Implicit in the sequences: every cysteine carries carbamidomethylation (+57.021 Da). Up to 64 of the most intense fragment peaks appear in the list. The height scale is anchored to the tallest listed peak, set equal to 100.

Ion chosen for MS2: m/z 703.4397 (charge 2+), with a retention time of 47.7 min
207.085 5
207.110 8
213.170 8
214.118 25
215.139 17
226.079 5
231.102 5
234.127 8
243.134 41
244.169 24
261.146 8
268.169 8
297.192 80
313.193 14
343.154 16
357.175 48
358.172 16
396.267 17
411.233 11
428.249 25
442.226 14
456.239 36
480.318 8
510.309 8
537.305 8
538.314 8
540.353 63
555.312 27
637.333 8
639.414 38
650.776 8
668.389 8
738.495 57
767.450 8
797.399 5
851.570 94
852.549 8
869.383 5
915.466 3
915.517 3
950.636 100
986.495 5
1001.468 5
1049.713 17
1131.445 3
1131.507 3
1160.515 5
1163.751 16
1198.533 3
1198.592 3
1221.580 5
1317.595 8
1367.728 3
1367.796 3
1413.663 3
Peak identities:
| m/z | ion |
|---|---|
| 244.169 | y(2) +PK |
| 540.353 | y(5) +PAK |
| 639.414 | y(6) +V |
| 738.495 | y(7) +V |
| 851.570 | y(8) +L |
| 950.636 | y(9) +V |
| 1049.713 | y(10) +V |
| 1163.751 | y(11) +N |
| 243.134 | b(2) +IE |
| 357.175 | b(3) +N |
| 456.239 | b(4) +V |
| 555.312 | b(5) +V |
| 668.389 | b(6) +L |
| 537.305 | b(5)-H2O |
| 215.139 | a(2) |
| 428.249 | a(4) |
| 214.118 | int. NV |
| 297.192 | int. PAK |
| 442.226 | int. ENVV |
Leading candidate: IENVVLVVPAKPK (confidence 0.99)
Mods: none; Molecular formula: C66H116N16O17; Monoisotopic mass: 1404.8704 Da; Cleavages seen: 8 of 12; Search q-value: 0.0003

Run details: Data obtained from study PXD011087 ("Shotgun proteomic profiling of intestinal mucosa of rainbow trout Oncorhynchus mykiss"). The sample comes from Oncorhynchus mykiss. Sample details: material: posterior intestinal mucosa; treatment: Yersinia ruckeri biotype 2 (A7959-11) bath exposure; time: 3 days post exposure; extract: FASP tryptic digest. Proteins were proteolysed with trypsin. Mass spectrometer used: TripleTOF 5600.